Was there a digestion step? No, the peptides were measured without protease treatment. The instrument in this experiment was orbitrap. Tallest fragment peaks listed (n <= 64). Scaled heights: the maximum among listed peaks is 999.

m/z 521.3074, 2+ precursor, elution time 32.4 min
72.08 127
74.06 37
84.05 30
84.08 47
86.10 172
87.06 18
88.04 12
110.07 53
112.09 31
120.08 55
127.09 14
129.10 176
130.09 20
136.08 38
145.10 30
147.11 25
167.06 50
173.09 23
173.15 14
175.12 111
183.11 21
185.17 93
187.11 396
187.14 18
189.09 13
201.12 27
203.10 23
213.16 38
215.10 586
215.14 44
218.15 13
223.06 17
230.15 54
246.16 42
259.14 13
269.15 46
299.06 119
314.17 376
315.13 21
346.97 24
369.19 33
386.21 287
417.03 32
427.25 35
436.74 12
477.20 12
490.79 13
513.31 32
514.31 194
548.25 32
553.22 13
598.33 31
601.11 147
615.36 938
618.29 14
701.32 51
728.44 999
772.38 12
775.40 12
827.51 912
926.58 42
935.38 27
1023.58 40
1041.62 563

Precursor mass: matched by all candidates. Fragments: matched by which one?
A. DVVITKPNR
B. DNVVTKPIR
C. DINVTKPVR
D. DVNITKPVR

Candidate A: DVVITKPNR. b and y ion matches: 10 for A, 2 for B, 2 for C and 4 for D.

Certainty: very high, 99%
Interpreted peaks: 728.44 (y6); 615.36 (y5); 827.51 (y7); 215.10 (b2); 187.11 (a2); 314.17 (b3); 386.21 (y3); 514.31 (y4); 86.10 (immonium L/I); 72.08 (immonium V); 175.12 (y1); 185.17 (int VI-CO); 230.15 (int TK); 84.08 (immonium K-NH3); 926.58 (y8); 213.16 (int VI); 74.06 (immonium T); 427.25 (b4); 369.19 (y3-NH3); 112.09 (immonium R-NH3); 598.33 (y5-NH3); 87.06 (immonium N); 88.04 (a1)